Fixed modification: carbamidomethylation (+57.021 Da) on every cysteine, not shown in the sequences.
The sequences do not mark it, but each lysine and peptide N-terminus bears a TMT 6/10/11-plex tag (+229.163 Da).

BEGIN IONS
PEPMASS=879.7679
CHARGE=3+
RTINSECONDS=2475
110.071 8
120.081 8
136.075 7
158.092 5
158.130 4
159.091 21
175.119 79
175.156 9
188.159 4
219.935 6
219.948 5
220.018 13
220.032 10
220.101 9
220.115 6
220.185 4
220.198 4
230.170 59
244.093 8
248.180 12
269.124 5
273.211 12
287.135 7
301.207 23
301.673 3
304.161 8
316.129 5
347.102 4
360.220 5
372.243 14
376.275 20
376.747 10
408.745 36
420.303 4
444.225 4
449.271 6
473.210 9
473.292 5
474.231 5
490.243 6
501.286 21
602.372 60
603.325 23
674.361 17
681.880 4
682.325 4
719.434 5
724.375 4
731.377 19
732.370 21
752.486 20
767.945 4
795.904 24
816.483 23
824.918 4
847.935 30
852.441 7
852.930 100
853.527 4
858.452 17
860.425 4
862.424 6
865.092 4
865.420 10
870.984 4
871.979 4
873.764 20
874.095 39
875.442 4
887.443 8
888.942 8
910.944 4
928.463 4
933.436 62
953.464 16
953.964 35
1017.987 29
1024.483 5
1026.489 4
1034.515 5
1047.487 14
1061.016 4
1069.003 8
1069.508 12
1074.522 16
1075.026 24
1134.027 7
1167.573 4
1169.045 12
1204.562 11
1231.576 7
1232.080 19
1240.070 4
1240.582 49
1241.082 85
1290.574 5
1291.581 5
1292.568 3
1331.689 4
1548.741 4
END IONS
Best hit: AAETESDGKNEWEELWER (confidence 99%)
Modifications: only the fixed ones; Elemental formula: C109[13C]8H175N27[15N]2O40; Mass error: +2.2 ppm; Matched intensity: 56%; Bonds covered: 13 of 17; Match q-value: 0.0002; Protein's organism: Oceanidesulfovibrio marinus; Stretches of unproven order: T4-E5, S6-D7, G8-K9, N10-E11
Marked peaks: 852.930 y11 2+, 175.119 y1, 933.436 b7, 230.170 cleaved tag, 874.095 precursor-NH3 3+, 953.964 y13 2+, 1017.987 b14 2+, 795.904 b11 2+, 1075.026 b15 2+ M+1, 301.207 b1, 603.325 y4, 732.370 y5, 501.286 b3, 159.091 imm. W, 873.764 precursor-H2O 3+, 1232.080 b17 2+, 731.377 b5, 674.361 b9 2+, 1074.522 b15 2+, 953.464 b13 2+, 1047.487 y7, 372.243 b2, 1169.045 y17 2+, 273.211 a1, 1069.508 y15 2+ M+1, 473.210 y3-NH3, 1069.003 y15 2+, 888.942 b12 2+, 304.161 y2, 244.093 int. NE, 287.135 y2-NH3, 490.243 y3, 158.092 y1-NH3, 316.129 int. EW, 1291.581 y9 M+1, 1290.574 y9, 473.292 a3, 1167.573 b16 2+

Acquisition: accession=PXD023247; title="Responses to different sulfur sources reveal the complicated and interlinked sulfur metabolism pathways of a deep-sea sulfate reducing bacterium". The sample is from Oceanidesulfovibrio marinus. The enzyme used for digestion was trypsin. Instrument: Q Exactive Plus; fragmentation: HCD.